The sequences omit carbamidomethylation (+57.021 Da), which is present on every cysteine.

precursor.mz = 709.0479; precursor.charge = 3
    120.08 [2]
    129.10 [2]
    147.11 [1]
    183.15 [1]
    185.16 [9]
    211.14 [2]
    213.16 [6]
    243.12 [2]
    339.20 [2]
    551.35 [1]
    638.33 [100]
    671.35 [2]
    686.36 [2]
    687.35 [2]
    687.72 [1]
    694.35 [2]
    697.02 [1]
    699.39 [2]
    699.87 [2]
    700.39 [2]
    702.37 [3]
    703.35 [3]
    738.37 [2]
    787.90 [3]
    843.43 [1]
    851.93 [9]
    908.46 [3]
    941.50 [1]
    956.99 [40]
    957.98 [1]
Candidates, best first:
#1 LVPLQVLICSYKCFTQR - 0.90
Mods: only the fixed ones
Chemical formula: C96H157N25O25S2
Error: -0.2 ppm
Bonds covered: 6 of 16
Fragment ions: 120.08 is imm(F) | 185.16 is a2 | 213.16 is b2 | 339.20 is internal-PLQ | 551.35 is b5 | 638.33 is y15(3+) | 671.35 is y16(3+) | 699.39 is b12-17(2+) | 738.37 is y11(2+) | 787.90 is y12(2+) | 851.93 is y13(2+) | 908.46 is y14(2+) | 956.99 is y15(2+)

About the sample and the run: Recorded for this sample: run type: standard. MS/MS fragmentation: HCD. Material: synthetic peptides.